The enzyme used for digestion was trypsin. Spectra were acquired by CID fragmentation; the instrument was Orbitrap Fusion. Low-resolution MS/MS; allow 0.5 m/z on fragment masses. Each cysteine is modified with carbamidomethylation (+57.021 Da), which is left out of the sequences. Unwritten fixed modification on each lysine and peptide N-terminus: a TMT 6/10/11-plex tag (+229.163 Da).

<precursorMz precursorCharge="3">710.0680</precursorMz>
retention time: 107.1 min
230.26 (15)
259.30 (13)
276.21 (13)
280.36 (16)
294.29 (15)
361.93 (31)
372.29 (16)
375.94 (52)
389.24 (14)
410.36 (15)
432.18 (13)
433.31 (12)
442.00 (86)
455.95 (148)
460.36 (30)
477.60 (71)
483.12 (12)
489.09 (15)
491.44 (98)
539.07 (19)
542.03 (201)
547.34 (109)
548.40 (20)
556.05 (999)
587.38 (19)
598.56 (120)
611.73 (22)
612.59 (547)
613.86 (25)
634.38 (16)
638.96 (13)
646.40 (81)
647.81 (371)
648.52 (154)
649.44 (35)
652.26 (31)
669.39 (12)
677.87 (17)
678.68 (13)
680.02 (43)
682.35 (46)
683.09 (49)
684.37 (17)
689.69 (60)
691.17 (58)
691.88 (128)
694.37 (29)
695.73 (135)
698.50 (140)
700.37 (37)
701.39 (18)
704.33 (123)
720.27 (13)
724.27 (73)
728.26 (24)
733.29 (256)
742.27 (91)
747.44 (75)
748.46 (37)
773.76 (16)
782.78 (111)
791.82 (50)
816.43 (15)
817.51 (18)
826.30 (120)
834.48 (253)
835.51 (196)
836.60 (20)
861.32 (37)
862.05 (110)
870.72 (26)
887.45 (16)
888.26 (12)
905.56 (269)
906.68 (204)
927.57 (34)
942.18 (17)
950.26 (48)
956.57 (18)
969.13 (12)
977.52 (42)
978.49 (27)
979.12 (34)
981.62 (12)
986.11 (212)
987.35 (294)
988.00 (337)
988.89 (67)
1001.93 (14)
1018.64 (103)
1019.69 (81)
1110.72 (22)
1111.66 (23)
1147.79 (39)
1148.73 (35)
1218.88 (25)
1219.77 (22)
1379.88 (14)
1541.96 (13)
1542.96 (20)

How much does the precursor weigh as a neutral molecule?
Taking the proton mass 1.00728 off the m/z and then multiplying by 3 gives 2127.182 Da.

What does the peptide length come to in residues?
Length: 15 residues.

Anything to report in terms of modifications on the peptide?
No reportable modification.

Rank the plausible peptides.
* KYCAEIASTVSALTR (prob. 99%)

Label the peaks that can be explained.
y4 460.36, y5 547.34, y6 646.40, y7 747.44, y8 834.48, y9 905.56, y10 1018.64, y11 1147.79, y12 1218.88, b2++ 375.94, b3++ 455.95, b4++ 491.44, b5 1110.72, b5++ 556.05, b6++ 612.59, b7++ 647.81, b8++ 691.88, b9++ 742.27, b12++ 870.72, b14++ 977.52, prec-H2O+++ 704.33, y5 isotope 548.40, y7 isotope 748.46, y10 isotope 1019.69, y11 isotope 1148.73, y12 isotope 1219.77

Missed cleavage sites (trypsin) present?
The missed-cleavage count is 1, with no cut after K1.